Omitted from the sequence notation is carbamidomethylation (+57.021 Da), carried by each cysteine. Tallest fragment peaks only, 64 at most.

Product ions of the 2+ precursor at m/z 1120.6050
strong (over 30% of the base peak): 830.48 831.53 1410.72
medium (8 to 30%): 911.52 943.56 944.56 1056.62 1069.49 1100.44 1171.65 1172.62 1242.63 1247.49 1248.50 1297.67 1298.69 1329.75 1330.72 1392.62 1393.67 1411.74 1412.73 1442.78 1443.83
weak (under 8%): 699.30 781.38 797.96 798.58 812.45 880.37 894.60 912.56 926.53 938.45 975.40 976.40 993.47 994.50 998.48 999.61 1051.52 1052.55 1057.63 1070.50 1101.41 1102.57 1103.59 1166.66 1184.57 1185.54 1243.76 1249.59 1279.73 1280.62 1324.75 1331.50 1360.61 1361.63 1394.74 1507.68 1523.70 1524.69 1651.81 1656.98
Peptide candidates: {"NQVEIDVISADLLPSDVTALK": 0.99}
Theoretical neutral mass: 2239.1947 Da
Share of listed intensity explained: 76%
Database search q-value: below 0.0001
Residues whose order the peaks leave open: N1-I5, S15-K21
Annotation: 699.30 [b6] | 781.38 [b7-NH3] | 812.45 [y8-H2O] | 830.48 [y8] | 831.53 [y8 13C] | 894.60 [b8-NH3] | 911.52 [b8] | 912.56 [b8 13C] | 926.53 [y9-NH3] | 943.56 [y9] | 944.56 [y9 13C] | 998.48 [b9] | 1051.52 [b10-H2O] | 1056.62 [y10] | 1057.63 [y10 13C] | 1069.49 [b10] | 1070.50 [b10 13C] | 1166.66 [b11-H2O] | 1171.65 [y11] | 1172.62 [y11 13C] | 1184.57 [b11] | 1185.54 [b11 13C] | 1242.63 [y12] | 1243.76 [y12 13C] | 1279.73 [b12-H2O] | 1280.62 [b12-NH3] | 1297.67 [b12] | 1298.69 [b12 13C] | 1329.75 [y13] | 1330.72 [y13 13C] | 1393.67 [b13-NH3] | 1394.74 [b13-NH3 13C] | 1410.72 [b13] | 1411.74 [b13 13C] | 1442.78 [y14] | 1443.83 [y14 13C] | 1507.68 [b14] | 1656.98 [y16]

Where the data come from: Derived from Magallana gigas. Experimental condition: material: gill mitochondria; extract: phosphoprotein-enriched mitochondrial proteins. Digestion enzyme: trypsin. The fragment scans are low resolution (about ±0.5 m/z).